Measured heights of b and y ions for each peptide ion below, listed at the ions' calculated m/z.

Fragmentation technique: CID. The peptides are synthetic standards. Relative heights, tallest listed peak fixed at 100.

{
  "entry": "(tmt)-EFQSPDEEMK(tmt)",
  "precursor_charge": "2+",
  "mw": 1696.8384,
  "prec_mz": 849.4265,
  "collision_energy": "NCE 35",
  "mass_to_charge": [359.213,376.276,489.244,506.281,507.316,532.760,596.789,634.340,636.359,670.324,721.372,765.401,818.425,880.428,933.452,977.481,1062.494,1064.513,1191.537,1192.572,1322.577,1339.640],
  "abundance": [22,23,1,17,32,3,1,43,23,1,36,57,100,7,60,64,14,41,18,17,11,26],
  "annotation": ["b1","y1","y6++","b2","y2","y7++","y8++","b3","y3","y9++","b4","y4","b5","y5","b6","y6","b7","y7","b8","y8","b9","y9"]
}

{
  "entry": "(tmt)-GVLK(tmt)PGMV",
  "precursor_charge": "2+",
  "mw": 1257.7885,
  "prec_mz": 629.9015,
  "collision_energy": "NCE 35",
  "mass_to_charge": [249.127,287.192,386.260,403.201,428.805,437.275,477.331,486.809,499.344,505.842,571.362,760.459,856.602,873.543,972.611],
  "abundance": [1,9,20,9,100,2,3,2,19,23,73,15,20,15,4],
  "annotation": ["y2","b1","b2","y4","b4++","y6++","b5++","y7++","b3","b6++","b7++","y5","b4","y6","y7"]
}

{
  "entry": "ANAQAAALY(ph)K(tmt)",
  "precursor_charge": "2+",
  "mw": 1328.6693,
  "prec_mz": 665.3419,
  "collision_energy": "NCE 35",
  "mass_to_charge": [257.124,376.276,385.183,456.220,473.254,527.257,537.283,572.802,598.294,619.305,629.823,711.378,732.389,803.427,874.464,945.501,954.408],
  "abundance": [4,44,41,20,8,24,19,18,25,97,22,26,75,100,50,31,23],
  "annotation": ["b3","y1","b4","b5","y6++","b6","y7++","y8++","b7","y2","y9++","b8","y3","y4","y5","y6","b9"]
}

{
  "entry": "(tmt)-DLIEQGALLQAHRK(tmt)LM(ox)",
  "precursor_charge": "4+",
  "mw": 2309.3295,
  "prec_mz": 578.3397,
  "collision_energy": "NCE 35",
  "mass_to_charge": [345.197,396.752,452.278,458.281,465.281,475.957,494.964,500.800,537.650,564.829,618.359,621.371,636.395,677.913,700.408,713.432,715.768,741.942,759.927,805.972,828.466,870.493,885.488,956.525,1069.609],
  "abundance": [4,5,12,29,7,9,19,16,13,47,1,78,2,82,32,29,4,100,1,26,6,7,7,14,4],
  "annotation": ["b1","y4++","y9+++","b2","y5++","y10+++","y11+++","y6++","y12+++","y7++","y14+++","y8++","y3","y9++","b4","y10++","b15+++","y11++","b12++","y12++","b5","y13++","b6","b7","b8"]
}